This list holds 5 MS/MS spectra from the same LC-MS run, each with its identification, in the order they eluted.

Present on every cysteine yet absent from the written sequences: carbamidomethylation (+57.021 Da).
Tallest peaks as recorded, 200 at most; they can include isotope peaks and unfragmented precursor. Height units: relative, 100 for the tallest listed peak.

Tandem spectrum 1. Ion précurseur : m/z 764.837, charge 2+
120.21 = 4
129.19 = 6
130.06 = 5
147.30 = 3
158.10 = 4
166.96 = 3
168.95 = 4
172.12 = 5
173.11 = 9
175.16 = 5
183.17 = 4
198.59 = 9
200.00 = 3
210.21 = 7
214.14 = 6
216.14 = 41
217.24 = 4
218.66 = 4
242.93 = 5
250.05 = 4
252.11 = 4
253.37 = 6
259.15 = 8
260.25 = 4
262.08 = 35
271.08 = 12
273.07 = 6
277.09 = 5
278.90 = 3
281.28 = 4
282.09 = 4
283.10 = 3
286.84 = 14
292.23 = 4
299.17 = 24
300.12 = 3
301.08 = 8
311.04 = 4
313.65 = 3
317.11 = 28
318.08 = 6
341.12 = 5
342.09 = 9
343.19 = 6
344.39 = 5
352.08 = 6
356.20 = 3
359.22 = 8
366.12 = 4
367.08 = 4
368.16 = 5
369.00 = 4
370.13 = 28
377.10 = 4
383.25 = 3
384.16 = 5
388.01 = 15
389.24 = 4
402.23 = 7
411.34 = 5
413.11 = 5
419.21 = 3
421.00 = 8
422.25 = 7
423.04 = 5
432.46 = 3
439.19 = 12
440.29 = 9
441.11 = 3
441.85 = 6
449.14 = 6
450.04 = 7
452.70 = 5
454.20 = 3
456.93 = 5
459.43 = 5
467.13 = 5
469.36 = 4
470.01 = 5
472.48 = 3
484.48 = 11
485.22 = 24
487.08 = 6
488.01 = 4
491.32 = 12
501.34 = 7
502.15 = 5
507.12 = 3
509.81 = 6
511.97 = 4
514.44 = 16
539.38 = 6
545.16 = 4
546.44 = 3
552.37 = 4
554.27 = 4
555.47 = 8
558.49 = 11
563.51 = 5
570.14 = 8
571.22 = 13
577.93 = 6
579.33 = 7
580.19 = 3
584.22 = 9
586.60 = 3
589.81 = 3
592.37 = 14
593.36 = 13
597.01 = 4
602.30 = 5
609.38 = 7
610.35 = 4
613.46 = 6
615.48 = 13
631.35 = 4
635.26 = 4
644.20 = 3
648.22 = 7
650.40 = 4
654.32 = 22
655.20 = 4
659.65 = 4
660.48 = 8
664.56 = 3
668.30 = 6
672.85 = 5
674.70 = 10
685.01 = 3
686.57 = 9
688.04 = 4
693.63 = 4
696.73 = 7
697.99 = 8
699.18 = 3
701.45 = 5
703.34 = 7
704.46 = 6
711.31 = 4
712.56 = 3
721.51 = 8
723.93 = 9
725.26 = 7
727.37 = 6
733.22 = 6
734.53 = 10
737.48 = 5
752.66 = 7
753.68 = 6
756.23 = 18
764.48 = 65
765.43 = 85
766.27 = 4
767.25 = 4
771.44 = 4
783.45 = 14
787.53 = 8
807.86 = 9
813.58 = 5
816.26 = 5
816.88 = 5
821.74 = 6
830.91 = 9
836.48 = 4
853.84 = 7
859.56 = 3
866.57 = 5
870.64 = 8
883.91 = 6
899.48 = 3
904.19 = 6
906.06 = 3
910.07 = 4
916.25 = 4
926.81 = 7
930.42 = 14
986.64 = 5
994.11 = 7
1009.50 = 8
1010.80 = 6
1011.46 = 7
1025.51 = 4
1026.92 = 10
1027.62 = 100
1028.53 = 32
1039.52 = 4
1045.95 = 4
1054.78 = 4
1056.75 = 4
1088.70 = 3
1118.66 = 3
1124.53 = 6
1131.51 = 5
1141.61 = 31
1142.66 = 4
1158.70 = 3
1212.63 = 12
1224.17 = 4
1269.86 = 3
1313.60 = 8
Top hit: TNTANPFEYNDSR (almost certain, 99%)
Monoisotopic mass: 1527.6590 Da | Cleavages seen: 10 of 12
Fragment ions:
m/z 1027.62: y8
m/z 216.14: b2
m/z 262.08: y2
m/z 1028.53: y8 isotope
m/z 1141.61: y9
m/z 317.11: b3
m/z 370.13: b4-H2O
m/z 485.22: b5-NH3
m/z 299.17: b3-H2O
m/z 654.32: y5
m/z 514.44: y8++
m/z 388.01: b4
m/z 783.45: y6
m/z 930.42: y7
m/z 571.22: y9++ or a6
m/z 491.32: y4
m/z 1212.63: y10
m/z 1313.60: y11
m/z 175.16: y1
m/z 655.20: y5 isotope
m/z 120.21: imm(F)
m/z 1142.66: y9 isotope

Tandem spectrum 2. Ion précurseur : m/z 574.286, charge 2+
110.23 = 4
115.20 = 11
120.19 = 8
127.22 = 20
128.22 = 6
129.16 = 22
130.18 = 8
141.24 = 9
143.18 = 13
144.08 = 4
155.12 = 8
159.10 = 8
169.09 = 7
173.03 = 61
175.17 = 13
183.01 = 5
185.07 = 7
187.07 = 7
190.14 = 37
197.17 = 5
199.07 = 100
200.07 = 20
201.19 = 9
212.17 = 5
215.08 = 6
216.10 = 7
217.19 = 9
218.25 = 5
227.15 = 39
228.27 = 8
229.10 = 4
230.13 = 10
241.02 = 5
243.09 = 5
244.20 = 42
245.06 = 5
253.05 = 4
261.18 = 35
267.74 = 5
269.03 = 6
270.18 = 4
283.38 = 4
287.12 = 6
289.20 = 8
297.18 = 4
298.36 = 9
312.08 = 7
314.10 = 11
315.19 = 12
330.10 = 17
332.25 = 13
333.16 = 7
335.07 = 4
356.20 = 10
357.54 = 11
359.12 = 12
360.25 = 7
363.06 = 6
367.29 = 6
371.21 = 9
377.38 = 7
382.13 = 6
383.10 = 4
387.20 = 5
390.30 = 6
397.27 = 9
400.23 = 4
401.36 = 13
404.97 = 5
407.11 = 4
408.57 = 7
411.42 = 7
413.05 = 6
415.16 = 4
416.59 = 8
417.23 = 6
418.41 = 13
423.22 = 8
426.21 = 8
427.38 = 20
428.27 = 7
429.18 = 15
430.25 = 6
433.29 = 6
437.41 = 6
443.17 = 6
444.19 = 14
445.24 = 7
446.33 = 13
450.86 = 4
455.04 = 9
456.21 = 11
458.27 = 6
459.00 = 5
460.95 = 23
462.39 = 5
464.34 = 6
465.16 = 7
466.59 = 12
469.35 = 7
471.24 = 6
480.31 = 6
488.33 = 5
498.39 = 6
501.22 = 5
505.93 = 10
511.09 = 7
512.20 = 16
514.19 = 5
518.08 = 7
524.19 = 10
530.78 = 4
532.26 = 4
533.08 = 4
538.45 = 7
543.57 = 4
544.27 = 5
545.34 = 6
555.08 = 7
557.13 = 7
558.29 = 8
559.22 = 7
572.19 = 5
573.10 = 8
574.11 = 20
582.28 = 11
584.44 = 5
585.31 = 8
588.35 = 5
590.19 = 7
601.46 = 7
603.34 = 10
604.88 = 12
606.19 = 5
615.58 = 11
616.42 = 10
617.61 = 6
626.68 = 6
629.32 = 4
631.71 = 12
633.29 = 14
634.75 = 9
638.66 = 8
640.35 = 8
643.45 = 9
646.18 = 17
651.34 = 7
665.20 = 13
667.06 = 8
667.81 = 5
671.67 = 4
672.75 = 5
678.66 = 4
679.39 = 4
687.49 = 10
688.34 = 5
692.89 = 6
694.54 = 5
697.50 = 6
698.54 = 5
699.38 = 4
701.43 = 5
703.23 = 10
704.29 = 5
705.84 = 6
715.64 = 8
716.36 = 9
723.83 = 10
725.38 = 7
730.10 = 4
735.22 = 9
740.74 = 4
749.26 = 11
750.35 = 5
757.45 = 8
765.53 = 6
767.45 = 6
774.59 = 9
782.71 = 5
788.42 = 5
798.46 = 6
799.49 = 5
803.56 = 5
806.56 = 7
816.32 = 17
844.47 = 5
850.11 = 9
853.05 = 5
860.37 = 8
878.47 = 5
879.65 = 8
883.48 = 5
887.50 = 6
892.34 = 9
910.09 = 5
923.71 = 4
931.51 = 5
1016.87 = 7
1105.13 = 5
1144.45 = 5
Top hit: TVM(+15.99)IPEENAK (highly likely, 85%)
Monoisotopic mass: 1146.5591 Da | Cleavages seen: 2 of 9
Fragment ions:
m/z 173.03: a2
m/z 460.95: y4 or b4
m/z 816.32: b7
m/z 330.10: b3-H2O
m/z 332.25: y3
m/z 314.10: y3-H2O
m/z 590.19: y5
m/z 183.01: b2-H2O

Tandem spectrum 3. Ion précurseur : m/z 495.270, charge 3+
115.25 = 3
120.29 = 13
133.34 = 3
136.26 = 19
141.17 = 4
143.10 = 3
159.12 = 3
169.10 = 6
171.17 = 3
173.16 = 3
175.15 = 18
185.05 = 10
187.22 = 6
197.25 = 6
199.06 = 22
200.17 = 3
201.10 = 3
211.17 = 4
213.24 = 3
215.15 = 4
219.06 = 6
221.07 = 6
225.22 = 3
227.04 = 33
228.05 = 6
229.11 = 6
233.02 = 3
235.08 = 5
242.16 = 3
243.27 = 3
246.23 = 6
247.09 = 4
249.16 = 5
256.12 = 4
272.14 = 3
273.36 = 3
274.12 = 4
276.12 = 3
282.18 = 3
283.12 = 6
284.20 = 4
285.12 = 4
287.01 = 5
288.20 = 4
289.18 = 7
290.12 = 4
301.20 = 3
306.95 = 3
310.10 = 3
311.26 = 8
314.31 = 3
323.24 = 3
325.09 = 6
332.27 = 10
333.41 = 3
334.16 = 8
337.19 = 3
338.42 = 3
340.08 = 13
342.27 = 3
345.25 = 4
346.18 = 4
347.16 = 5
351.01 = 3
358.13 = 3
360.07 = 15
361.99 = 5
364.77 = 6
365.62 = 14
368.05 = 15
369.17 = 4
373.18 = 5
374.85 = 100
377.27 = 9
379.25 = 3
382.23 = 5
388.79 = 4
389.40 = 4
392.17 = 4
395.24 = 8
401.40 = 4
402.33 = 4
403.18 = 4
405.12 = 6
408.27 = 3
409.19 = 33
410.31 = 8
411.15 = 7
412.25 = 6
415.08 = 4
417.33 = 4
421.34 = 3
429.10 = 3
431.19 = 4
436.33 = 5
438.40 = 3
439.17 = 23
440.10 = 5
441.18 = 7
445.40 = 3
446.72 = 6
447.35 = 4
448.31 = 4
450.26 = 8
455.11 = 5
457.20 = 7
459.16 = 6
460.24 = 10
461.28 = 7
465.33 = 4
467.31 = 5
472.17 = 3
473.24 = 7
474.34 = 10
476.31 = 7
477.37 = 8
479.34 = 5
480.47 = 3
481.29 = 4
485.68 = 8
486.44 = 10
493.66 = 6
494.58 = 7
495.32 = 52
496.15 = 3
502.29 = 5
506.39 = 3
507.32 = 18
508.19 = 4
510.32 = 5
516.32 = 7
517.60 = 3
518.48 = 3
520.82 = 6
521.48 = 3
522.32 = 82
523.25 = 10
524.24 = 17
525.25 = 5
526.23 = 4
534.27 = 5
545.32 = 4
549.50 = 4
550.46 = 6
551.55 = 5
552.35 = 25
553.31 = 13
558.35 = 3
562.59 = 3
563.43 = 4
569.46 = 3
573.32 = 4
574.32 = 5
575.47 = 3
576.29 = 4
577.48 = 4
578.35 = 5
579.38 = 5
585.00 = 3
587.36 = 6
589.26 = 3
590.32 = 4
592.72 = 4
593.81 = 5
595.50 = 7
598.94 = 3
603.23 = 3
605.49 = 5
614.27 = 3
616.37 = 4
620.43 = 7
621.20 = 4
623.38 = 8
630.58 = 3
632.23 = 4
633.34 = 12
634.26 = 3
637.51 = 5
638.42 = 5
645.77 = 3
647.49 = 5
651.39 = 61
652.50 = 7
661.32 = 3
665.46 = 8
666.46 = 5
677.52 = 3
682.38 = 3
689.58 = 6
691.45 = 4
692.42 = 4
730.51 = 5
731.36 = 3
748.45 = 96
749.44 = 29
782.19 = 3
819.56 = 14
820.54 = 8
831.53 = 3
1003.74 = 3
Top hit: LGYFALAPELYAR (almost certain, 99%)
Monoisotopic mass: 1482.7871 Da | Cleavages seen: 10 of 12
Fragment ions:
m/z 374.85: y6++
m/z 748.45: y6
m/z 522.32: y4
m/z 651.39: y5
m/z 409.19: y3
m/z 749.44: y6 isotope
m/z 552.35: b5
m/z 136.26: imm(Y)
m/z 175.15: y1
m/z 819.56: y7
m/z 633.34: y5-H2O
m/z 523.25: y4 isotope
m/z 820.54: y7 isotope
m/z 652.50: y5 isotope
m/z 246.23: y2
m/z 481.29: b4
m/z 634.26: y5-H2O isotope
m/z 171.17: b2

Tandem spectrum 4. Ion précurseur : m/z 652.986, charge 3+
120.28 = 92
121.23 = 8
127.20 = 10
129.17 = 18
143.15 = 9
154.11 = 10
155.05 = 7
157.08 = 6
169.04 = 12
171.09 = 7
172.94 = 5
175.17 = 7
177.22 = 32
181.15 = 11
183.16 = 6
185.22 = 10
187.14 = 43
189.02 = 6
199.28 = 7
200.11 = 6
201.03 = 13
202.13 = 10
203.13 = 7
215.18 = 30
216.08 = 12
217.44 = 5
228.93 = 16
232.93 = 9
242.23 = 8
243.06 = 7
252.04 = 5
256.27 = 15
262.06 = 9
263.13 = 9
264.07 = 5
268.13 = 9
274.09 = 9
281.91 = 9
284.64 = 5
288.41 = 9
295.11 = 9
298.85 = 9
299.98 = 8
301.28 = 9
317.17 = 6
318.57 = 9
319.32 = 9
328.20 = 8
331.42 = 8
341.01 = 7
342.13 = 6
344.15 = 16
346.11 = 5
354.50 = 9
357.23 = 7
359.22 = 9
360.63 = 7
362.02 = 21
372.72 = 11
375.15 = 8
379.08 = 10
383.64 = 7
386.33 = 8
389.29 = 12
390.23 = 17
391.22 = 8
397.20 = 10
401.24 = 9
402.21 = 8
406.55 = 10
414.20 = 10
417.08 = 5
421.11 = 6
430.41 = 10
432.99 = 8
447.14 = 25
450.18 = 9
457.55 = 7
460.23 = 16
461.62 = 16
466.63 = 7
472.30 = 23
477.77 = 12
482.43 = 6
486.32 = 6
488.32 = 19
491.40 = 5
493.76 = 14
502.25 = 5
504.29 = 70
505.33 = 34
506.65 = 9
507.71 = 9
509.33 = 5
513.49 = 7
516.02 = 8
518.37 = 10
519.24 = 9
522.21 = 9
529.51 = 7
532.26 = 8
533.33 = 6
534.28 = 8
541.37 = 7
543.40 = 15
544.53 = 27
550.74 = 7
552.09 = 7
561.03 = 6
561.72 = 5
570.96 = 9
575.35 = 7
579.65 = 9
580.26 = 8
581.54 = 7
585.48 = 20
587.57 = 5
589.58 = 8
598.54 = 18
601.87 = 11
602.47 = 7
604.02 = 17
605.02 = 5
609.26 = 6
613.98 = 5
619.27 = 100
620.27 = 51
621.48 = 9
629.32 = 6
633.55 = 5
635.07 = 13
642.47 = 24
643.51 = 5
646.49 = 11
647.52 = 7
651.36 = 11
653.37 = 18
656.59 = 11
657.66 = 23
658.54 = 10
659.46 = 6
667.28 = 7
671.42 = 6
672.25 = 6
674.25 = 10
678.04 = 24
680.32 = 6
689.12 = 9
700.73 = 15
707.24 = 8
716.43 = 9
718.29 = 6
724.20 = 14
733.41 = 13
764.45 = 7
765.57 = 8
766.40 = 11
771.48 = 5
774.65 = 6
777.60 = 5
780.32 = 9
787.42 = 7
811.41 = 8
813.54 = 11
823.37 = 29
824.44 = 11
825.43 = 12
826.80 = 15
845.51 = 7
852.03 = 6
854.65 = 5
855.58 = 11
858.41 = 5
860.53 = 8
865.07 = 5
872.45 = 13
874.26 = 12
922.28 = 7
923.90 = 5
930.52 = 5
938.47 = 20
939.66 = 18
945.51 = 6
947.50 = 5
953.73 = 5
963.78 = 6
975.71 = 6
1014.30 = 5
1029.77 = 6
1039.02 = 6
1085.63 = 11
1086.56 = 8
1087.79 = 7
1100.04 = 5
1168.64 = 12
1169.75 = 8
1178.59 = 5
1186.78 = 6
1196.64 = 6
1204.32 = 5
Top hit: TLFLQAPTFDGFDGGAGSR (almost certain, 99%)
Monoisotopic mass: 1955.9377 Da | Cleavages seen: 13 of 18 | Protein: Hopanoid biosynthesis associated radical SAM protein HpnJ (hpnJ, A0A1S1P5S0) | Taxon: Methylorubrum extorquens
Fragment ions:
m/z 619.27: y7
m/z 120.28: imm(F)
m/z 504.29: y6
m/z 620.27: y7 isotope
m/z 187.14: a2
m/z 215.18: b2
m/z 823.37: y9
m/z 642.47: y13++
m/z 678.04: y14++
m/z 938.47: y10
m/z 390.23: y4
m/z 543.40: y11++
m/z 824.44: y9 isotope
m/z 766.40: y8
m/z 319.32: y3
m/z 175.17: y1
m/z 771.48: b7

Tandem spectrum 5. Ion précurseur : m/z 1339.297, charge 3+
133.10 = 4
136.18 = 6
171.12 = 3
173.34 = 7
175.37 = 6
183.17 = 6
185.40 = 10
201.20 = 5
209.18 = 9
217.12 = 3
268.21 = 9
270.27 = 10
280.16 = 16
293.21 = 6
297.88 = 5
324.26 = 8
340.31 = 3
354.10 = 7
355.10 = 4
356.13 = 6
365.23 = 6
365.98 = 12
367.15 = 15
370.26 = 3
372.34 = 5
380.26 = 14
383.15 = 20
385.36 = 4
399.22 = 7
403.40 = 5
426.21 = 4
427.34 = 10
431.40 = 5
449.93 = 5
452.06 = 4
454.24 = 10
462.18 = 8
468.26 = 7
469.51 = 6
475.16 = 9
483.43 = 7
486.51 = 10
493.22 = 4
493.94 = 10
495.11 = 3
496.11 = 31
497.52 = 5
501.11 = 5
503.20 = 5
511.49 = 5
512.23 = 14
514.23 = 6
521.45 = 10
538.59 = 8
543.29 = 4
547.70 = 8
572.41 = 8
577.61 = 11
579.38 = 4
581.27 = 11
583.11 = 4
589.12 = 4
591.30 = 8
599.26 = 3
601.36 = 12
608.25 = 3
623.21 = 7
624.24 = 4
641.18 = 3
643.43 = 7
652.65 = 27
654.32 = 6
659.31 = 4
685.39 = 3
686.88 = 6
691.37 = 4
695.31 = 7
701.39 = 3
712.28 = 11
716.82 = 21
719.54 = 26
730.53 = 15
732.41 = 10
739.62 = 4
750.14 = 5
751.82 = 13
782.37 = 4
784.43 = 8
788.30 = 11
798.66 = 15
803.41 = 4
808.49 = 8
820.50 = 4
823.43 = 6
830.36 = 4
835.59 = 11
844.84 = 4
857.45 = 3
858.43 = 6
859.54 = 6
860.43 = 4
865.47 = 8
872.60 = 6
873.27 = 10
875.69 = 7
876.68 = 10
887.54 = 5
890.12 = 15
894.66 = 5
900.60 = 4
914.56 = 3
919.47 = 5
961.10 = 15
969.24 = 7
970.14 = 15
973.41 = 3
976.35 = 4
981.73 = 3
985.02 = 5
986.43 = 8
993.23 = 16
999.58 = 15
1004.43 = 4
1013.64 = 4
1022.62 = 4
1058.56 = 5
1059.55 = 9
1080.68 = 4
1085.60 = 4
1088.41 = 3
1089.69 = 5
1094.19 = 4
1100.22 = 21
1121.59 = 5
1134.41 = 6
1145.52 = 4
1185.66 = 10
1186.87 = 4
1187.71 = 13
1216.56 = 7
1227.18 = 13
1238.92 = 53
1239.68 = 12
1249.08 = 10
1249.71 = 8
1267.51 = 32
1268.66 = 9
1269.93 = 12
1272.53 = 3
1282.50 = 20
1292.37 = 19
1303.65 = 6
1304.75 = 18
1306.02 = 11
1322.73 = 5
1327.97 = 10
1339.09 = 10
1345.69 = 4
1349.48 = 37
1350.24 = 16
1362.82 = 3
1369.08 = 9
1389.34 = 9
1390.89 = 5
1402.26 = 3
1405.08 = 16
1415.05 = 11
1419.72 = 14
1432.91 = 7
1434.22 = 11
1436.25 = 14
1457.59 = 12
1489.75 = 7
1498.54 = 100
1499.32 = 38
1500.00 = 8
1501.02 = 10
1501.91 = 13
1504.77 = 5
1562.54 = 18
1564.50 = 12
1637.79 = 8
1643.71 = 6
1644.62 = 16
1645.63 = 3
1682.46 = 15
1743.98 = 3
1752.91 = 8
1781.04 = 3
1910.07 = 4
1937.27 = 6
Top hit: ESSPLSEYEPAESLEGNFLSAYIAGASKDTAAAASYYR (highly likely, 90%)
Monoisotopic mass: 4014.8647 Da | Cleavages seen: 15 of 37
Fragment ions:
m/z 1349.48: y26++
m/z 1267.51: y36+++
m/z 496.11: b5-H2O
m/z 383.15: b4-H2O
m/z 1562.54: y30++
m/z 730.53: y6 or b7
m/z 890.12: y17++
m/z 751.82: y15++
m/z 365.98: y6++ or b7++
m/z 601.36: b6
m/z 712.28: b7-H2O or y6-H2O
m/z 1306.02: y25++
m/z 808.49: y16++
m/z 1216.56: y11
m/z 1303.65: y12
m/z 136.18: imm(Y)
m/z 514.23: b5
m/z 501.11: y3
m/z 659.31: y5
m/z 1004.43: b9-H2O
m/z 1088.41: y10
m/z 973.41: y9
m/z 217.12: b2

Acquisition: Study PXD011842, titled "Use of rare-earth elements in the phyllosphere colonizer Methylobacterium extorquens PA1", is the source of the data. Sample organism: Methylorubrum extorquens PA1. Sample details: strain: PA1; material: bacterial cells. Digestion: trypsin. The spectra come from Orbitrap Fusion, and fragmentation was by HCD. Low-resolution MS/MS; allow 0.5 m/z on fragment masses.